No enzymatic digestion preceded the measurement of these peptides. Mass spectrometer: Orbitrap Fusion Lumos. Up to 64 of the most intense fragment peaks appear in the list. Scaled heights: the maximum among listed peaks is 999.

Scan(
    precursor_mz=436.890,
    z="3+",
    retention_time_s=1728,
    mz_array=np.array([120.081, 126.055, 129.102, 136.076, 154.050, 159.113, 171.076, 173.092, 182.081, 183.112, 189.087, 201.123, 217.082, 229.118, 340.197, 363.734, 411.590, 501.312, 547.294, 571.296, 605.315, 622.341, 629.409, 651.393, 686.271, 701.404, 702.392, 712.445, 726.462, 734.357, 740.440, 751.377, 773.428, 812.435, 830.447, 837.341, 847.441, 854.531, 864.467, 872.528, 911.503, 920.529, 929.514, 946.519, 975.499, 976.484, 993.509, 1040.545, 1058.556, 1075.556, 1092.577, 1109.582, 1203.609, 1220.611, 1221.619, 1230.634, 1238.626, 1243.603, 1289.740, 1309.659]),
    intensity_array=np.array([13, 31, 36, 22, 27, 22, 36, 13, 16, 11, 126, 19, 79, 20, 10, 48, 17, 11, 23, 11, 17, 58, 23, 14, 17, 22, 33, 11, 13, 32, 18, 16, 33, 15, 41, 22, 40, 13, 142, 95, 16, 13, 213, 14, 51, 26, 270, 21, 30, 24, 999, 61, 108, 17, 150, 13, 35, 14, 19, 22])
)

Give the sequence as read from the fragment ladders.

The precursor at m/z 436.890 with charge 3+ has a neutral mass of 1307.648 Da.

Series: y; read from: C-terminus; start: water plus a proton (19.018):
y1 182.081: +163.063 = Y
y 622.341: +440.260 = a stretch of undetermined residues
y 751.377: +129.036 = E
y 864.467: +113.090 = L/I
y 993.509: +129.042 = E
y 1092.577: +99.068 = V
y 1221.619: +129.042 = E
Subtract the last y ion from the whole peptide (MH+): 87.04 = S

Putting the steps together: SEVELE[gap 440.260]Y. This is not a full sequence. Read L as L or I.

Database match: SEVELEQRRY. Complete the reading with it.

Gap 440.260 -> QRR (440.261)
The peptide's calculated mass is 1307.647 Da.

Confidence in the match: 0.99
Explained peaks: y8 (1092.577) | y7 (993.509) | y9 (1221.619) | y6 (864.467) | a2 (189.087) | y9-H2O (1203.609) | b2 (217.082) | y4 (622.341) | y7-H2O (975.499) | y6-NH3 (847.441) | y5-NH3 (734.357) | y7-NH3 (976.484) | y8-NH3 (1075.556) | immonium Y (136.076) | int EV (229.118) | int EV-CO (201.123) | y4-NH3 (605.315) | y1 (182.081) | y5 (751.377)